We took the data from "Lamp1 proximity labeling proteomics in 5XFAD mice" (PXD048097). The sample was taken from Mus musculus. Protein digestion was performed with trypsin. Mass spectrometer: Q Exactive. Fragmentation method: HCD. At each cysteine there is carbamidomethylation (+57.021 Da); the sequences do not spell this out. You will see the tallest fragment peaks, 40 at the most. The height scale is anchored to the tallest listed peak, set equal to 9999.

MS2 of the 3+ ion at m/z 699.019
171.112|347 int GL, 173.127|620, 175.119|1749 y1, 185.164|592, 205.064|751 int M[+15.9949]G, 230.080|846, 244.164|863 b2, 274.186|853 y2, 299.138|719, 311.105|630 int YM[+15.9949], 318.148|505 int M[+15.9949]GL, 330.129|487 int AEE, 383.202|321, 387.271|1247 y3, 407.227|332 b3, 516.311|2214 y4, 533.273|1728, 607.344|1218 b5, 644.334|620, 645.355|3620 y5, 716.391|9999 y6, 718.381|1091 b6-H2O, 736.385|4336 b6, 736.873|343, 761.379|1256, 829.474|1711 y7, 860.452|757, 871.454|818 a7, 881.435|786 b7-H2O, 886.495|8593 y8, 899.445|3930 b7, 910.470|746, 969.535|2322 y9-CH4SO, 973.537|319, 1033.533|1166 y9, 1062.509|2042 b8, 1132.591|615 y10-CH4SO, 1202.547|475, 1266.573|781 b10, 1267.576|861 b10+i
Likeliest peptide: TK[+14.0157]YSLEYYM[+15.9949]GLAEELVR
Certainty: probable
Molecular formula: C95H147N21O30S | Calculated mass: 2094.0343 Da | Bond coverage: 14 of 16 | Order not shown by the fragments: T1-K2, S4-L5